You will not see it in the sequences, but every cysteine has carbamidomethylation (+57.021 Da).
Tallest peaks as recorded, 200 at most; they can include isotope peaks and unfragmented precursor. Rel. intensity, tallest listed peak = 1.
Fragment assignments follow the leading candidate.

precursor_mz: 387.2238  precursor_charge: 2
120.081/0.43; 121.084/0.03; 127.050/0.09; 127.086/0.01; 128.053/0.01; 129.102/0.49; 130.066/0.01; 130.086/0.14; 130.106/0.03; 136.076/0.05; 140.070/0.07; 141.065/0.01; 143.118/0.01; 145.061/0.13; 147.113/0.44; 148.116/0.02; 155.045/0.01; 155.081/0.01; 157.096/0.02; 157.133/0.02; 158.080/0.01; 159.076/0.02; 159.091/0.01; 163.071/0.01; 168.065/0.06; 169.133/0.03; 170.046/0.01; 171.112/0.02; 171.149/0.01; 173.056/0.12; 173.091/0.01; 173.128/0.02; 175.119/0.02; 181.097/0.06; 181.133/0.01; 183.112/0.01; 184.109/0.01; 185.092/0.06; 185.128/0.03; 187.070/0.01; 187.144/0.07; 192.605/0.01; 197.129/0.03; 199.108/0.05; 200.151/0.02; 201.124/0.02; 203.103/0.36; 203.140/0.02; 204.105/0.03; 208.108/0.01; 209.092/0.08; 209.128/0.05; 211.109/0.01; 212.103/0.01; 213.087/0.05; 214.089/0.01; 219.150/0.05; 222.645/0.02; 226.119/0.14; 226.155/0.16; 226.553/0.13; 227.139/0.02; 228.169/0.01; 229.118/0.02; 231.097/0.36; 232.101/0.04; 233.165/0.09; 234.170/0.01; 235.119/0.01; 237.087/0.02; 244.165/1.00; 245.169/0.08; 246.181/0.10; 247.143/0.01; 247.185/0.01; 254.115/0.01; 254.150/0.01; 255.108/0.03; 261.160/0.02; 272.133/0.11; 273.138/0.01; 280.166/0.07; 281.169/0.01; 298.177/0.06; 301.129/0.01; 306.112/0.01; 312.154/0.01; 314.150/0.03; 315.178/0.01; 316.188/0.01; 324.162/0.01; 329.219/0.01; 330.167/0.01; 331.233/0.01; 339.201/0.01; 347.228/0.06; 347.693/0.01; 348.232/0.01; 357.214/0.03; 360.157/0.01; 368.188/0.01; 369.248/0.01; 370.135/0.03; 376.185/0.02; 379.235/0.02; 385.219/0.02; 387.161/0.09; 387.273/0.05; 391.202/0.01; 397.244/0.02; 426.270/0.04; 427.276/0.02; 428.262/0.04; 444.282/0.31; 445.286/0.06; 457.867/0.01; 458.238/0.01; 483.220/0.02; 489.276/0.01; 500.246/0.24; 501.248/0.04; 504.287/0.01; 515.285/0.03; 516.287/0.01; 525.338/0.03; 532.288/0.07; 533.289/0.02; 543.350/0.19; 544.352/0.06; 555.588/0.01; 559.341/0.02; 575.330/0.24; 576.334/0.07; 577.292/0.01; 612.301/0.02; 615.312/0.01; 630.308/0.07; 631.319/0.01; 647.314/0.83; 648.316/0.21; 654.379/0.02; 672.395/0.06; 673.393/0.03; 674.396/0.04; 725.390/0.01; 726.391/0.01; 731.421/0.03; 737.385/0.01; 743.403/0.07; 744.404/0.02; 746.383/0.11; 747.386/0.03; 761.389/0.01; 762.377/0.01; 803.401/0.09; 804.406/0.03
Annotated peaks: 129.102 is y1-H2O, 130.086 is y1-NH3, 130.106 is y1-H2O iso1, 147.113 is y1, 148.116 is y1 iso1, 203.103 is a2, 204.105 is a2 iso1, 213.087 is b2-H2O, 214.089 is b2-H2O iso1, 222.645 is y4 2+, 228.169 is y2-H2O, 231.097 is b2, 232.101 is b2 iso1, 246.181 is y2, 247.185 is y2 iso1, 280.166 is VPT-H2O internal, 281.169 is VPT-H2O internal iso1, 298.177 is VPT internal, 312.154 is b3-H2O, 329.219 is y3-H2O, 330.167 is b3, 347.228 is y3, 348.232 is y3 iso1, 397.244 is VPTV internal, 426.270 is y4-H2O, 427.276 is y4-H2O iso1, 444.282 is y4, 445.286 is y4 iso1, 525.338 is y5-H2O, 543.350 is y5, 544.352 is y5 iso1, 654.379 is y6-H2O, 672.395 is y6, 673.393 is y6 iso1
Call: TEVPTVK (almost certain)
Mods: none; Formula: C34H60N8O12; Monoisotopic mass: 772.4331 Da; Error: -0.0 ppm; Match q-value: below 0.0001; Neutral mass: 772.433 Da; Order taken from the database: none

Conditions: Derived from Fervidobacterium pennivorans DSM 9078. Sample details: strain: DSM 9078; genome: CP003260. Peptides were generated by digestion with trypsin. The instrument used was Orbitrap Exploris 480.